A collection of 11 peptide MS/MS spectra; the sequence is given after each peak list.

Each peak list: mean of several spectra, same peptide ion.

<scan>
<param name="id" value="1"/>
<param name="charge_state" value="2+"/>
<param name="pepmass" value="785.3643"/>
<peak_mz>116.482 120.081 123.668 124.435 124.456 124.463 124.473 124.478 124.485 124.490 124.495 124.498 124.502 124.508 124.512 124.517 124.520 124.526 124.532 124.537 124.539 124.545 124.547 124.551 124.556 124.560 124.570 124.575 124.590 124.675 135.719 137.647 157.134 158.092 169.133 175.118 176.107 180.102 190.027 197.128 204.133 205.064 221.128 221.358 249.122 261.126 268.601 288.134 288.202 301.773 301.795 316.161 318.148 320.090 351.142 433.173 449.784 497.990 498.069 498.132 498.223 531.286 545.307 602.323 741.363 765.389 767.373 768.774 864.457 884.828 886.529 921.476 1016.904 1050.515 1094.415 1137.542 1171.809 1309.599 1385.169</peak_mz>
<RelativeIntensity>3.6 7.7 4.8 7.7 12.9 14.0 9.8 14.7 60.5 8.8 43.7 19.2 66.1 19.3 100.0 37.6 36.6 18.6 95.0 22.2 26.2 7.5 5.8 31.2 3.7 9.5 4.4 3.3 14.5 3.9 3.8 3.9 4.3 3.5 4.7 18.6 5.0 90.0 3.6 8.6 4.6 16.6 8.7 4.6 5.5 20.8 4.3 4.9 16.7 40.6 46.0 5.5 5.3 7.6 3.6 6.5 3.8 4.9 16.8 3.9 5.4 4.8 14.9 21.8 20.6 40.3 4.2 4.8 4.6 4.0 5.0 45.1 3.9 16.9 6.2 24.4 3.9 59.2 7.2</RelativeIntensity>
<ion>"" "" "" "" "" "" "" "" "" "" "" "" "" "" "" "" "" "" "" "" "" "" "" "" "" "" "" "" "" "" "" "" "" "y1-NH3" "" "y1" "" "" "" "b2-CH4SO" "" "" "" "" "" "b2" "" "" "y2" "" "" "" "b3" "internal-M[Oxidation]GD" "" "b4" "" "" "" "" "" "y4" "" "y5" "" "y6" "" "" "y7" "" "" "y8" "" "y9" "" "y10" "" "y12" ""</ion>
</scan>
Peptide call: IM[Oxidation]GDSEGVYANELR
ID confidence: 99%

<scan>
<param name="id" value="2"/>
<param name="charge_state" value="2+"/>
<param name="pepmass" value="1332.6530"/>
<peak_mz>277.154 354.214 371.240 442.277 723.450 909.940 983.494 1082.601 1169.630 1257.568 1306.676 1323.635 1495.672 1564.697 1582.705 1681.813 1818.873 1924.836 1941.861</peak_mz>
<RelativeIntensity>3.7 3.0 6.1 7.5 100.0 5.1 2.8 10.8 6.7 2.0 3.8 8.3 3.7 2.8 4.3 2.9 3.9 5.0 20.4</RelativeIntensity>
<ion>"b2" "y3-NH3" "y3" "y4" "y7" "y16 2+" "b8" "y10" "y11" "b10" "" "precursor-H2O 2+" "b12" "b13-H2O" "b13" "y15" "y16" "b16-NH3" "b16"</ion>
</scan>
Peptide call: IYIQNVDHC[Carbamidomethyl]NTHSPFDPAIAPVR
ID confidence: 90%

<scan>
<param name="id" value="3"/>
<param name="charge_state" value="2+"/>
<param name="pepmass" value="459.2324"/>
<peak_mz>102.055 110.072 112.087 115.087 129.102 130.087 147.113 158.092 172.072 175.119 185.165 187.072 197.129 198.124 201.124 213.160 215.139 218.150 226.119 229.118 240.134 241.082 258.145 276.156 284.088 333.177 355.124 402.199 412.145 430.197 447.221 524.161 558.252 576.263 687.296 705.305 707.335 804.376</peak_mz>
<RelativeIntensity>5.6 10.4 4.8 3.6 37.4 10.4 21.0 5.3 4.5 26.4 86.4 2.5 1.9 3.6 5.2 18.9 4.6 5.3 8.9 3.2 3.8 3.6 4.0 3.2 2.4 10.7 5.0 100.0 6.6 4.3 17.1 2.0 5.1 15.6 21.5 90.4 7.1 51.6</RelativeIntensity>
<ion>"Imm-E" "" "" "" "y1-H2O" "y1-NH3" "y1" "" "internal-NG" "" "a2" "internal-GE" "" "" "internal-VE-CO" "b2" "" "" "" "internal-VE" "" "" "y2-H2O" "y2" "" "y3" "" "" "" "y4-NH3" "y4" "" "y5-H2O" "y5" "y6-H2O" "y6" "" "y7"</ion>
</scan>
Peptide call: IVEENGEK
ID confidence: 99%

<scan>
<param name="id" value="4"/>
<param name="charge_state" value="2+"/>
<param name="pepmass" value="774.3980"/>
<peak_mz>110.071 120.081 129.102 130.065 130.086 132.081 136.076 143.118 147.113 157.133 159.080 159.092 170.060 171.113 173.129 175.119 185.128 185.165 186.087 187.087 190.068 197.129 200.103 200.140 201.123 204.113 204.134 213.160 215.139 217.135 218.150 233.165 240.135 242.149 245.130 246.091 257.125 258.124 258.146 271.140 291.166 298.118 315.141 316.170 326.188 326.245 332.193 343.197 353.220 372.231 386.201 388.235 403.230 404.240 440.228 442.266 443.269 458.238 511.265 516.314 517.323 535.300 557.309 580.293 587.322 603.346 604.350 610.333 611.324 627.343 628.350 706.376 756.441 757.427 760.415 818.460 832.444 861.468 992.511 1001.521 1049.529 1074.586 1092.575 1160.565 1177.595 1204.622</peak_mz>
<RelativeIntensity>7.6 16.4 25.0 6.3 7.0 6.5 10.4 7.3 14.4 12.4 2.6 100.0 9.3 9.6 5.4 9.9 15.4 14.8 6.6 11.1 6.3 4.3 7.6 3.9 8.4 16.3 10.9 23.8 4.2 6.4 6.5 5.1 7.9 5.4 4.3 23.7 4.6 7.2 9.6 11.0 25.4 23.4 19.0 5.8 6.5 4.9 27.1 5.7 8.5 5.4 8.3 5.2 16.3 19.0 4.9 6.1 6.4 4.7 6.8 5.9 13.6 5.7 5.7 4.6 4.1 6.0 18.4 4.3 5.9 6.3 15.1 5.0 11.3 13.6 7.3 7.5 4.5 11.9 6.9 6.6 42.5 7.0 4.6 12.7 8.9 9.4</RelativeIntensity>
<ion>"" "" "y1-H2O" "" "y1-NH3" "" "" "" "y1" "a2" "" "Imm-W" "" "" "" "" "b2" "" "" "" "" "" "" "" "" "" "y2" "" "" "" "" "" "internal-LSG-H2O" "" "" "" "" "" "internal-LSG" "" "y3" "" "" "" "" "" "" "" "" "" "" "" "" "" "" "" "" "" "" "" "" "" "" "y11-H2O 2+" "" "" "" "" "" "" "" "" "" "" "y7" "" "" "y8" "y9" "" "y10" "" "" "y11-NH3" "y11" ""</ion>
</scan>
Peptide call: IAWQGMTNELLSGK
ID confidence: 99%

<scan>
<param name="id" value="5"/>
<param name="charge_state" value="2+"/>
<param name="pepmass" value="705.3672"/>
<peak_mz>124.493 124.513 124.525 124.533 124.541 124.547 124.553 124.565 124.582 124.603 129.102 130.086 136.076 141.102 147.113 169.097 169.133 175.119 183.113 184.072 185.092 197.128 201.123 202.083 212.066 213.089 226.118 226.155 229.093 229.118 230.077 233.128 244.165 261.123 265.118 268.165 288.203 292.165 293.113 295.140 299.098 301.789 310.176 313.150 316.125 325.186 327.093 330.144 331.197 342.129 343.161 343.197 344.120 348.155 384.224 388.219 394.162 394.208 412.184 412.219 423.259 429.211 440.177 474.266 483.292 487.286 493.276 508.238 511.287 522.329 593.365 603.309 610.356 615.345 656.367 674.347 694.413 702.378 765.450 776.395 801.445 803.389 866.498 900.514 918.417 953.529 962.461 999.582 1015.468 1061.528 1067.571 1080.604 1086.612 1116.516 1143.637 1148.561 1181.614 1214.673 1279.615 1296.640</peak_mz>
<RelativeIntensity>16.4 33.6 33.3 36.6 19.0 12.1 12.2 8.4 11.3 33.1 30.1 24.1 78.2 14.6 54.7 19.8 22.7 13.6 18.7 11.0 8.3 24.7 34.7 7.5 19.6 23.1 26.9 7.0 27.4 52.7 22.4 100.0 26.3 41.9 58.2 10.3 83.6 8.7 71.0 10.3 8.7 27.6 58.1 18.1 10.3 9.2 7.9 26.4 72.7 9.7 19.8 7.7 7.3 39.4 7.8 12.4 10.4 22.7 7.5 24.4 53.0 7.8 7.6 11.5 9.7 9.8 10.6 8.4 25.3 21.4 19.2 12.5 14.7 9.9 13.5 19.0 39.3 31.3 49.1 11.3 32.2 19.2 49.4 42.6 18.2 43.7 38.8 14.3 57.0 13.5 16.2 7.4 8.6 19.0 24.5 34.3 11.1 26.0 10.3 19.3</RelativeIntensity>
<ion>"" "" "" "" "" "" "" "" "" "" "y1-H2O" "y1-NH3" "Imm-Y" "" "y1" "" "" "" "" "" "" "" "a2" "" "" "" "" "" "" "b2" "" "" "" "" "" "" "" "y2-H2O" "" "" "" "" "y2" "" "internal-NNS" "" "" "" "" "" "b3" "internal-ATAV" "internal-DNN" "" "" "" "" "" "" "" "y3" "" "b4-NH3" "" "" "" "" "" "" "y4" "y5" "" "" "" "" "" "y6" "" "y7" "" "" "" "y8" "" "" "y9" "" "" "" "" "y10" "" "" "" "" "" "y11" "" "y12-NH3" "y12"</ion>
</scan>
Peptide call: IDNNSTATAVLYK
ID confidence: 99%

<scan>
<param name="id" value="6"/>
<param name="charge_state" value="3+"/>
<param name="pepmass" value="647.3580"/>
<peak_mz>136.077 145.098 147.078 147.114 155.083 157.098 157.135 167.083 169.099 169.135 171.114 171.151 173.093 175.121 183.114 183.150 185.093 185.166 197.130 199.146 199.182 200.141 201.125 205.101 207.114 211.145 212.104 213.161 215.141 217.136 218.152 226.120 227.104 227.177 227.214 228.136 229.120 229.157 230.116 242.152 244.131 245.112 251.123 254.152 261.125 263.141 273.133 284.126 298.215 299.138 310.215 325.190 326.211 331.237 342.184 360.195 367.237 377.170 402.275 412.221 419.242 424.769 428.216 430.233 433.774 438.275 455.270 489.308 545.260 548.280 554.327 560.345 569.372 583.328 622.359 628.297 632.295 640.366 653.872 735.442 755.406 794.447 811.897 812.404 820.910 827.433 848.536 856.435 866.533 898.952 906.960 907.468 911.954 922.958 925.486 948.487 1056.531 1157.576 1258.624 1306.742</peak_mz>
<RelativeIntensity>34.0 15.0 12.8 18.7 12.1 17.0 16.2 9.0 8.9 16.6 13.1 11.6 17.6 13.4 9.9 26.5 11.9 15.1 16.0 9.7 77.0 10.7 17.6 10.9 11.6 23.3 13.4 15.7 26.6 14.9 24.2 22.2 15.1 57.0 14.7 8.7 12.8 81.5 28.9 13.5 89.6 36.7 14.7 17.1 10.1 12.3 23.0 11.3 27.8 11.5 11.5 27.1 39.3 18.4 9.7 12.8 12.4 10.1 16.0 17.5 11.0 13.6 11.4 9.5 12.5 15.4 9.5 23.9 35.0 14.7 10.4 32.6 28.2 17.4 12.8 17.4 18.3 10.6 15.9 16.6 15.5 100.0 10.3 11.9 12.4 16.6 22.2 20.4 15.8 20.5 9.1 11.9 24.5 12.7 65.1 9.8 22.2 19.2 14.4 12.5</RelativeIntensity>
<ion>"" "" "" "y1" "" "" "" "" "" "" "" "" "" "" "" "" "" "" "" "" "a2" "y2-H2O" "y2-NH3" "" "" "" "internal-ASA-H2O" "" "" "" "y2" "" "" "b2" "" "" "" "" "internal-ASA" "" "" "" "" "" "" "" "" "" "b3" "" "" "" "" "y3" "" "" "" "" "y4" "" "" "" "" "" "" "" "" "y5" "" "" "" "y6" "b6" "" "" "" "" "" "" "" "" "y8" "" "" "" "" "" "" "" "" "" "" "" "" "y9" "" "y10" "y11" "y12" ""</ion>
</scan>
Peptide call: ILALSALTTMMFSASALAK
ID confidence: 99%

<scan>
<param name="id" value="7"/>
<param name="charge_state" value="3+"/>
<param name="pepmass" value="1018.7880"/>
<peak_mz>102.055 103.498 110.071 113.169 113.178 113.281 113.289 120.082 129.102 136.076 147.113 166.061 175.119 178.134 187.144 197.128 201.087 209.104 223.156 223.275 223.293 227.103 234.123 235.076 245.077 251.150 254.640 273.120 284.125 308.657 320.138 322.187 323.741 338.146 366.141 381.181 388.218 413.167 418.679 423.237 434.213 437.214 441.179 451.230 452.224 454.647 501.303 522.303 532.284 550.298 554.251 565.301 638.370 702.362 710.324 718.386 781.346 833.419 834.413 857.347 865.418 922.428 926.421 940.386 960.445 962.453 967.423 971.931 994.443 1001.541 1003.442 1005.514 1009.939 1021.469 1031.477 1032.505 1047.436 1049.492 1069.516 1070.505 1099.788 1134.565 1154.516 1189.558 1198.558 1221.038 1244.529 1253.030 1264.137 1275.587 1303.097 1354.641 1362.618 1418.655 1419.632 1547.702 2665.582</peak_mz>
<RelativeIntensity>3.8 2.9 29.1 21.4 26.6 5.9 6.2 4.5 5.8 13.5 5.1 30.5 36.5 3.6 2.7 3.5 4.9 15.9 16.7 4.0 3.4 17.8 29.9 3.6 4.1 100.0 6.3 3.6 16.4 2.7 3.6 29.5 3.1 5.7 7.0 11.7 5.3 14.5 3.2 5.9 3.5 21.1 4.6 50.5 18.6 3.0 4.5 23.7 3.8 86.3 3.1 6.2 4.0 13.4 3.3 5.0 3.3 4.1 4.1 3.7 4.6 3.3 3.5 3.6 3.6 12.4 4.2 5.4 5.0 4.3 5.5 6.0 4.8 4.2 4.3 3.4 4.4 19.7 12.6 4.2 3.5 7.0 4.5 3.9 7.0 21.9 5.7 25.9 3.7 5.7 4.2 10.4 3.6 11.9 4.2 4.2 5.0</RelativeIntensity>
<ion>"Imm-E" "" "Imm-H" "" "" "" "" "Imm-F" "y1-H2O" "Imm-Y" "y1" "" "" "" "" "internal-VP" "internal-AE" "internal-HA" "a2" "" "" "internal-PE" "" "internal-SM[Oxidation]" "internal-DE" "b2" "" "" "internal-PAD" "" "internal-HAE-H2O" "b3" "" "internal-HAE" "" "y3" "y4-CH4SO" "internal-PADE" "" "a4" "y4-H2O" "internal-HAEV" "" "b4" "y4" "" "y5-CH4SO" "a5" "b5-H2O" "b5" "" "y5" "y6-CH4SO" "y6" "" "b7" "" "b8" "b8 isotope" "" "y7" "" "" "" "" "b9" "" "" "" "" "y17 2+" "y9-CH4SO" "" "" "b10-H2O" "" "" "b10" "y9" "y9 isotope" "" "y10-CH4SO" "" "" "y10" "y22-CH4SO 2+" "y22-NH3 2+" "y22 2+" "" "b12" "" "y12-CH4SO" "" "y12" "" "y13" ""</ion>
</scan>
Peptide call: IHAEVPADESPEMTEGYEGFYHLASM[Oxidation]K
ID confidence: 99%

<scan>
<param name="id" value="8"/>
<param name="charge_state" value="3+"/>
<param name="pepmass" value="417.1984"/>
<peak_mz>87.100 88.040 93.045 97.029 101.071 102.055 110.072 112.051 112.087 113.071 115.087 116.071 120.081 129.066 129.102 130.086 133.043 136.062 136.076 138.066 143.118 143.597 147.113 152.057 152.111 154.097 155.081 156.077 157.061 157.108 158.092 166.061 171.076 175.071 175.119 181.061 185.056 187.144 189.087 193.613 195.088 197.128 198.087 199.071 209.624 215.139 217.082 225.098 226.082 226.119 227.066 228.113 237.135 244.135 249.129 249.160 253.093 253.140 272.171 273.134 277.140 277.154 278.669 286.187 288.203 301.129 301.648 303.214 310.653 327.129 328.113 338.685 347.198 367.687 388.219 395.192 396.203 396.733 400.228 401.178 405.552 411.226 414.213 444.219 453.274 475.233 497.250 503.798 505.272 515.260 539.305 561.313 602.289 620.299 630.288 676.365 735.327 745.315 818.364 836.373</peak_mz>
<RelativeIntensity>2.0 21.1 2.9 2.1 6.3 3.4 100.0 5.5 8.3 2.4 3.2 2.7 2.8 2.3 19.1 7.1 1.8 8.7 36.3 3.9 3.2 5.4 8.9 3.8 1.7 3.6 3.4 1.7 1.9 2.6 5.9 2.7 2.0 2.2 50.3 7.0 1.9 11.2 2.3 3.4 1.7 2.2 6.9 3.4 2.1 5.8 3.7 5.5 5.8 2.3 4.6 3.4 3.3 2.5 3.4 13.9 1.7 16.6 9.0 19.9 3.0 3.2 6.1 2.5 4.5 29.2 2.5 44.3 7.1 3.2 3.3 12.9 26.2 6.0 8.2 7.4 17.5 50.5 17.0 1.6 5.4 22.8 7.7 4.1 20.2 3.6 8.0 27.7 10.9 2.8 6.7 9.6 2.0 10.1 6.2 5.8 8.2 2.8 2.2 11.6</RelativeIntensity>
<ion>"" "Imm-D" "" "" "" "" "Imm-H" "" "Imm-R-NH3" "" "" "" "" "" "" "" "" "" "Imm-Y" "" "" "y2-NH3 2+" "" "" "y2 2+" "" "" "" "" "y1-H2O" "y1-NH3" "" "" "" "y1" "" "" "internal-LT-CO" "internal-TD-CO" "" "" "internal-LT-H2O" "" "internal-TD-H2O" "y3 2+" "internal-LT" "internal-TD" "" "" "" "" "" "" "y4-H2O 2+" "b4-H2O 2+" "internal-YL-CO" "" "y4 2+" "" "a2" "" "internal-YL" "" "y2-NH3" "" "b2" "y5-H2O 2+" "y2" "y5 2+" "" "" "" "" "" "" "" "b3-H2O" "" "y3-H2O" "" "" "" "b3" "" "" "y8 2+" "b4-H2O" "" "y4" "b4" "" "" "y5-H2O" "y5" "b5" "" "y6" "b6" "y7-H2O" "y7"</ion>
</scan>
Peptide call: HYLTDDSDKR
ID confidence: 99%

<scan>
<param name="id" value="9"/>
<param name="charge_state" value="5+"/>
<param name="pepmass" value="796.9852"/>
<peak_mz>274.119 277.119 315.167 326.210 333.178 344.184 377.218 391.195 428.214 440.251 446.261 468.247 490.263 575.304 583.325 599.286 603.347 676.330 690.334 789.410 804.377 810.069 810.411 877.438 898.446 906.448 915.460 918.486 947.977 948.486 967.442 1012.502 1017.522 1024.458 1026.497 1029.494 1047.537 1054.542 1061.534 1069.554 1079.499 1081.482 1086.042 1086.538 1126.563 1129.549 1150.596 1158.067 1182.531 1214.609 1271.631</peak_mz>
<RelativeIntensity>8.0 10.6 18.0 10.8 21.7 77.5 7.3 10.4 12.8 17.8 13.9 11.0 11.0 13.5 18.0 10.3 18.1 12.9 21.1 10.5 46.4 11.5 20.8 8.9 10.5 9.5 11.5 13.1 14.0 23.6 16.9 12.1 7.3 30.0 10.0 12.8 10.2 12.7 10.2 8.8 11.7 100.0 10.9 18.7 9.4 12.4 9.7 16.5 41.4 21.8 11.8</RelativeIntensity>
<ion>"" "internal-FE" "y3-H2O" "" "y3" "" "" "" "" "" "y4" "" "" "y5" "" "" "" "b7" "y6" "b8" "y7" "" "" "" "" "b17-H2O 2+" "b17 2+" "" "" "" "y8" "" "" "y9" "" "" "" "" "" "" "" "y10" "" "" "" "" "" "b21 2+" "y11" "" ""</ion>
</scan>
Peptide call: IGSFEAALLAYVDRDHAPLM[Oxidation]QEINQTGGYNDEIEGK
ID confidence: 90%

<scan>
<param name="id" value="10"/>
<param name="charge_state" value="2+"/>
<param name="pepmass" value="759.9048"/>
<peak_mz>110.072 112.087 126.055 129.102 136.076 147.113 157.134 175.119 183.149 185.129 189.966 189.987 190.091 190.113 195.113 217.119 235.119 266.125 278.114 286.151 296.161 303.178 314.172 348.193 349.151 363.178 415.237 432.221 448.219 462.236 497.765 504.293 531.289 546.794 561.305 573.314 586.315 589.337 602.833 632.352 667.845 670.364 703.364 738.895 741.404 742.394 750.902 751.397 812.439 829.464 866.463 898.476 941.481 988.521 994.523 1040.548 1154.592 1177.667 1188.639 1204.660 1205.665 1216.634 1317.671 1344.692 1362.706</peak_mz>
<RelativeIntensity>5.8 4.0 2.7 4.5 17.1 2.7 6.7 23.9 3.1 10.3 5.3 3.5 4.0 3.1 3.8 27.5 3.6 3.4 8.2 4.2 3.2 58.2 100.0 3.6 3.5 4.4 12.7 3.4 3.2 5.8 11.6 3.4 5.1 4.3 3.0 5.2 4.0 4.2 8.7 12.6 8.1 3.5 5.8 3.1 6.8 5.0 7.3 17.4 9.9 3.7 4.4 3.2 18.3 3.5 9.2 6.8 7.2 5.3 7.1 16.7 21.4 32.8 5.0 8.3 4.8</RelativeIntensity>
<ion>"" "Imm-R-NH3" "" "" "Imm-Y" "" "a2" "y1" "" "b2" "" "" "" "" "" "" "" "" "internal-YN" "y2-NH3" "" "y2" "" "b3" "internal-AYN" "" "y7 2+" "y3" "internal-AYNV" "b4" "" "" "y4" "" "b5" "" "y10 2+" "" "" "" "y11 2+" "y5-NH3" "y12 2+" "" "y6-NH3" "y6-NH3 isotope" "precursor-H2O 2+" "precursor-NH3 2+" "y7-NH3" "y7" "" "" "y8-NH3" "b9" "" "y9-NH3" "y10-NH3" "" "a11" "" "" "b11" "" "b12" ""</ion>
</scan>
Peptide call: IAYNVEAARVEQR
ID confidence: 99%

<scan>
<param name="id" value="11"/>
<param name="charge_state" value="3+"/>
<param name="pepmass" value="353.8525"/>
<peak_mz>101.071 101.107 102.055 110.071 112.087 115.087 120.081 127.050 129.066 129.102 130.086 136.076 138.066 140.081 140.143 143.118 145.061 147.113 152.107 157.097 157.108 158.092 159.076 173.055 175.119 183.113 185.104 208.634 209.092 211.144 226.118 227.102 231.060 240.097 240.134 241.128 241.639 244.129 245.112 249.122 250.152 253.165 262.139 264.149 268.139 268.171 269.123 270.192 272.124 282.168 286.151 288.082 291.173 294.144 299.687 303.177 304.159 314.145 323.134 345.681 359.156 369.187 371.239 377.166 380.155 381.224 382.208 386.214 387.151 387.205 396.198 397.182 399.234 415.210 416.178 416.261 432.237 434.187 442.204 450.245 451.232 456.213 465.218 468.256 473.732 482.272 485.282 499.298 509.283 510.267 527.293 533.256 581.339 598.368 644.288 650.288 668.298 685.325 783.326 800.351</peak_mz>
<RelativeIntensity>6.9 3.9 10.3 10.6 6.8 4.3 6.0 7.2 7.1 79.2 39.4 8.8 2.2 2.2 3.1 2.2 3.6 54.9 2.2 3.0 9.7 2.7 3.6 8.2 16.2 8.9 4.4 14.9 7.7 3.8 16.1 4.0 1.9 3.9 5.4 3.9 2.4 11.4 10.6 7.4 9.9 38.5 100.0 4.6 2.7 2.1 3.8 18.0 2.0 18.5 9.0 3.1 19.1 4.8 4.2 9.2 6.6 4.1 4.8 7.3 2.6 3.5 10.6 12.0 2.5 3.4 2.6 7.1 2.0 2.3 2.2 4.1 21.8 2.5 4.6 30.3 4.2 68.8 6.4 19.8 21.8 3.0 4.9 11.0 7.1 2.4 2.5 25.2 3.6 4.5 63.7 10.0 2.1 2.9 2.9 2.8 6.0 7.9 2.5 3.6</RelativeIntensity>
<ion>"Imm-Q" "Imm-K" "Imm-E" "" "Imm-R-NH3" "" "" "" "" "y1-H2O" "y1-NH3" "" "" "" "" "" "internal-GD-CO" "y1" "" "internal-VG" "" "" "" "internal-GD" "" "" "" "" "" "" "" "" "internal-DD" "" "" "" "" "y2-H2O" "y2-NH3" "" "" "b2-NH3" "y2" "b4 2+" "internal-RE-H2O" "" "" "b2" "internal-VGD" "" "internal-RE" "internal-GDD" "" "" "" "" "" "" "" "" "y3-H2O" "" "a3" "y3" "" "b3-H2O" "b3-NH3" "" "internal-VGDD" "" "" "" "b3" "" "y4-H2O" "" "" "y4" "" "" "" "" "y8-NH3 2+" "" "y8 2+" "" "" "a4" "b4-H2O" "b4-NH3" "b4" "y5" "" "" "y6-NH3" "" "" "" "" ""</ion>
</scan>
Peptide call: IREQVGDDK
ID confidence: 99%

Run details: The sample material stems from Escherichia coli. For these spectra the fragmentation method was HCD.